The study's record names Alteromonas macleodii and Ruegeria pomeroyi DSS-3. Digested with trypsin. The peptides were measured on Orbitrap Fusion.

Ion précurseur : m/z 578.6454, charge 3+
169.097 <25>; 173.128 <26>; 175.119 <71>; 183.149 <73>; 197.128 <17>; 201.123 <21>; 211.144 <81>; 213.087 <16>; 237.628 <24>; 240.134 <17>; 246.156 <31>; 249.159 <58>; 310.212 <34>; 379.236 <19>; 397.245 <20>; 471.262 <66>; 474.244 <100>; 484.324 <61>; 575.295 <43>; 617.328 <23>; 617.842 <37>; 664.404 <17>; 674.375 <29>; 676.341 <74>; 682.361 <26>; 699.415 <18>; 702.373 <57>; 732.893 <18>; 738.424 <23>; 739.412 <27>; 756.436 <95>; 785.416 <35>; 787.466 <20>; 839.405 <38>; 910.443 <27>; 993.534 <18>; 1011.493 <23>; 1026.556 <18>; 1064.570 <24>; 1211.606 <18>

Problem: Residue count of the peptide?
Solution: 17 residues.

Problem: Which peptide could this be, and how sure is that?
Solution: GGVPLVSLTAYTTPMAR
Probability: 0.99
Also possible: none

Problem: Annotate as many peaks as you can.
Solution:
mz,ion
175.119,y1+ +R
246.156,y2+ +A
474.244,y4+ +PM
237.628,y4++
575.295,y5+ +T
676.341,y6+ +T
839.405,y7+ +Y
910.443,y8+ +A
1011.493,y9+ +T
1211.606,y11+ +SL
310.212,int(VPL)
397.245,int(PLVS)

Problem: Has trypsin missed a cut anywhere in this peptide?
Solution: None were missed.

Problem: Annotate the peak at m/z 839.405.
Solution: The peak at m/z 839.405 belongs to y7+, i.e. the last 7 residues (YTTPMAR), charge 1+.